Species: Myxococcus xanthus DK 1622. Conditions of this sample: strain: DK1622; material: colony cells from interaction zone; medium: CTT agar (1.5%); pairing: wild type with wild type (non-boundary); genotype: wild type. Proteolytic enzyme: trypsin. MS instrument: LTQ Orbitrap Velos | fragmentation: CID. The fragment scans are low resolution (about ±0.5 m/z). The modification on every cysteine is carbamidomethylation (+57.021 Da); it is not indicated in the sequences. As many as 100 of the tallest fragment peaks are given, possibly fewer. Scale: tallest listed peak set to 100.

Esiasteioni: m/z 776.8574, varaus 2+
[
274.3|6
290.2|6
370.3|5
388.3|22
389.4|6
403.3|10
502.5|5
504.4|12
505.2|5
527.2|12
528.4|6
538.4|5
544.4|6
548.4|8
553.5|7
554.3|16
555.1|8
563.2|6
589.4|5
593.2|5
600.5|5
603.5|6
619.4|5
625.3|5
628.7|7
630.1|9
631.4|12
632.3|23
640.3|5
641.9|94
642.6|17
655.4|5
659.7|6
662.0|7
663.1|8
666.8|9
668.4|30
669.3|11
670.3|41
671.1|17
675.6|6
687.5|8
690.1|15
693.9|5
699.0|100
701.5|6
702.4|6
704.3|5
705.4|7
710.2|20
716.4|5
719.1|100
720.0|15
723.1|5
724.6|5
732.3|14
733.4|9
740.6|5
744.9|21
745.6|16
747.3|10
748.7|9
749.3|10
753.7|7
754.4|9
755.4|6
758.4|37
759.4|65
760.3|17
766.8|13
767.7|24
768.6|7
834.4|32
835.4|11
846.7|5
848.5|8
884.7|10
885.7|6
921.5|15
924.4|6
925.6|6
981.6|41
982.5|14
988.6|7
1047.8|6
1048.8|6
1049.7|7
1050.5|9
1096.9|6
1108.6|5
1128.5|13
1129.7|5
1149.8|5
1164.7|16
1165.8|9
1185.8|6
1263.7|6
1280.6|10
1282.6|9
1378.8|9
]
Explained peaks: 699.0 -> y13++, 719.1 -> b8, 641.9 -> y11++, 670.3 -> y12++, 981.6 -> y8, 834.4 -> y7, 767.7 -> parent-H2O++, 632.3 -> y5, 554.3 -> b7-H2O, 720.0 -> b8 iso1, 921.5 -> b10, 982.5 -> y8 iso1, 1128.5 -> y9, 504.4 -> y4, 835.4 -> y7 iso1, 403.3 -> y3, 747.3 -> y6, 1282.6 -> y11, 555.1 -> b7-H2O iso1, 1263.7 -> b13, 290.2 -> y2, 1129.7 -> y9 iso1, 505.2 -> y4 iso1
Leading candidate: GVGGPGFM(ox)SDQTLDR - 99%
Precursor error: +1.0 ppm
Cleavages seen: 11 of 14
Observed mass: 1551.700 Da
Peptide ends: one end was not made by the enzyme
Order taken from the database: G1-V2, P5-G6, D14-R15